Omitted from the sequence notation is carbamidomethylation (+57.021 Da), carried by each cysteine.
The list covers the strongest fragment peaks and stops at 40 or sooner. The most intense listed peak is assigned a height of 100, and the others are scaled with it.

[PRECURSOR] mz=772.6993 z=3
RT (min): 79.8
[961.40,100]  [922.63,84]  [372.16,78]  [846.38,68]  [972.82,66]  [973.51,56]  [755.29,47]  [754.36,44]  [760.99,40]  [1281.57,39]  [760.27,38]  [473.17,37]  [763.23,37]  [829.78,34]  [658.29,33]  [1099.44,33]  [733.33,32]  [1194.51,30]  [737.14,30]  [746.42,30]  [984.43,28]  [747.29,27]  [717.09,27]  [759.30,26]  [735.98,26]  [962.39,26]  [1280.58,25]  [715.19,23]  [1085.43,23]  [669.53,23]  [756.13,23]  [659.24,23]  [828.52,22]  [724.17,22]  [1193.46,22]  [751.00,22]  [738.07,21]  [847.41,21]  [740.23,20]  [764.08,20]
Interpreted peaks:
372.16 → y4
473.17 → y5
658.29 → y7
717.09 → b13^2
733.33 → b6
754.36 → y8-17
829.78 → b15^2
846.38 → b7
847.41 → b7+i
922.63 → b17^2
961.40 → b8
962.39 → b8+i
972.82 → b18^2
1085.43 → b21^2
Possible peptides:
1. VCCLSIIDPGDSDIINATPAGQ	90%
Modified residues: only the fixed ones
Mass error: -0.6 ppm
Bond coverage: 8 of 21

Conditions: Digestion: trypsin. MS2 fragmentation method: CID. The fragment scans are low resolution (about ±0.5 m/z).